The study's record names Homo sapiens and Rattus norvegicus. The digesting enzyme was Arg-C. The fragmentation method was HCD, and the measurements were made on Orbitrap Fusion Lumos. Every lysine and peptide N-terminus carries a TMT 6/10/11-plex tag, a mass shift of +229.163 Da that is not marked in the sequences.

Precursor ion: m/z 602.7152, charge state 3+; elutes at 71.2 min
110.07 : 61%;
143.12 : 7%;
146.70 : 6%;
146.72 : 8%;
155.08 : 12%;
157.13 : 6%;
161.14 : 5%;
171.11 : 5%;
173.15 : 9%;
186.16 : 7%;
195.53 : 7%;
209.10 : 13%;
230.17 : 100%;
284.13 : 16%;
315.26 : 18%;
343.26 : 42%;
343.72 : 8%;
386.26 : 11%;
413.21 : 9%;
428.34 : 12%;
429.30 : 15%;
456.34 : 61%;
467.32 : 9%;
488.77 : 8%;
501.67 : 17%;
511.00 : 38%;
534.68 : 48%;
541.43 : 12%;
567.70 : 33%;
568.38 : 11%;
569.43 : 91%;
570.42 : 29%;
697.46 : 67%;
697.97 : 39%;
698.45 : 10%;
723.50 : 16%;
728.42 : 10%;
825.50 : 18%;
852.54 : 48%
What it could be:
  LLLPGELAKHAVS | 0.99
Mods: only the fixed ones
Measured neutral mass: 1805.124 Da
Peptide ends: one end was not made by the enzyme
Stretches of unproven order: P4-G5, L7-K9, H10-S13
Fragment assignments:
- 110.07: immonium H
- 143.12: internal AV-CO
- 155.08: internal PG
- 171.11: internal AV
- 209.10: internal HA
- 230.17: cleaved tag
- 284.13: internal PGE
- 315.26: a1
- 343.26: b1
- 413.21: y4
- 428.34: a2
- 429.30: internal AK
- 456.34: b2
- 541.43: a3
- 569.43: b3
- 697.46: b9^2
- 723.50: b5
- 852.54: b6